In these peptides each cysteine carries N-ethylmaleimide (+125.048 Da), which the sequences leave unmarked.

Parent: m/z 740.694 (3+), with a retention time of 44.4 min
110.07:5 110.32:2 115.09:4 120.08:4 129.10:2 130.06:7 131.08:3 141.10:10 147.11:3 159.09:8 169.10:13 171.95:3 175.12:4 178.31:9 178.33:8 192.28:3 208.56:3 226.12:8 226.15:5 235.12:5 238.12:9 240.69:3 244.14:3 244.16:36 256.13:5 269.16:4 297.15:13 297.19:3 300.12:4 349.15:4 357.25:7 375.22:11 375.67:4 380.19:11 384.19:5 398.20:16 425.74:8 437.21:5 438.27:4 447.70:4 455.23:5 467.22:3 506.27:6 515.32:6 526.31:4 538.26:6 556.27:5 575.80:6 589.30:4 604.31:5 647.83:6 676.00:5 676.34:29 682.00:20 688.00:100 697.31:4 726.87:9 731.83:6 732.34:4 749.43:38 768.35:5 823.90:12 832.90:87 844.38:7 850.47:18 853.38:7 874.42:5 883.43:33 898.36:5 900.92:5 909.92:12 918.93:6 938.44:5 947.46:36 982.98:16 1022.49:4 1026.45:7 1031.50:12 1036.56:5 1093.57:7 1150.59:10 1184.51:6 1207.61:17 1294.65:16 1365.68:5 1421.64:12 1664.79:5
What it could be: {"ASPAGATPDSASGGGWTPHSALPK": "very strong"}
Mods: none
Intensity explained: 77%
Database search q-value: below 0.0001
Observed mass: 2219.060 Da
Specificity: one end was not made by the enzyme
Order not fixed by the main ion series: A1-S2, P8-D9, P18-H19, S20-A21
Peaks accounted for:
immonium H	110.07
y(1)-H2O	129.10
a(2)	131.08
int PA-CO	141.10
y(1)	147.11
immonium W	159.09
int PA	169.10
int PAG	226.12
y(2)-H2O	226.15
int PH	235.12
b(3)-H2O	238.12
y(2)	244.16
b(3)	256.13
int PAGA	297.15
int PDS	300.12
y(3)	357.25
y(7)(2+)	375.22
b(5)	384.19
int PAGAT	398.20
y(8)(2+)	425.74
b(6)-H2O	437.21
b(6)	455.23
int PHSAL	506.27
y(5)	515.32
b(7)-H2O	538.26
b(7)	556.27
y(11)(2+)	575.80
y(12)(2+)	604.31
y(13)(2+)	647.83
y(22)(3+)	688.00
y(15)(2+)	726.87
y(7)	749.43
b(9)	768.35
y(17)-H2O(2+)	823.90
y(17)(2+)	832.90
b(19)-H2O(2+)	844.38
y(8)	850.47
b(19)(2+)	853.38
y(18)-H2O(2+)	874.42
y(18)(2+)	883.43
y(20)-H2O(2+)	938.44
y(20)(2+)	947.46
y(21)(2+)	982.98
y(22)-H2O(2+)	1022.49
y(22)(2+)	1031.50
y(9)	1036.56
y(10)	1093.57
y(11)	1150.59
b(15)	1184.51
y(12)	1207.61
y(13)	1294.65
y(14)	1365.68
y(17)	1664.79

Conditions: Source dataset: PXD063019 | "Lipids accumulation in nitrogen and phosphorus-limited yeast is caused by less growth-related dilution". Species listed for the study: Yarrowia lipolytica and Rhodotorula toruloides. Conditions of this sample: strain: IFO0880; material: cells; method: label-free data-dependent acquisition, Orbitrap Fusion Lumos. The enzyme used for digestion was trypsin. Ions fragmented via HCD.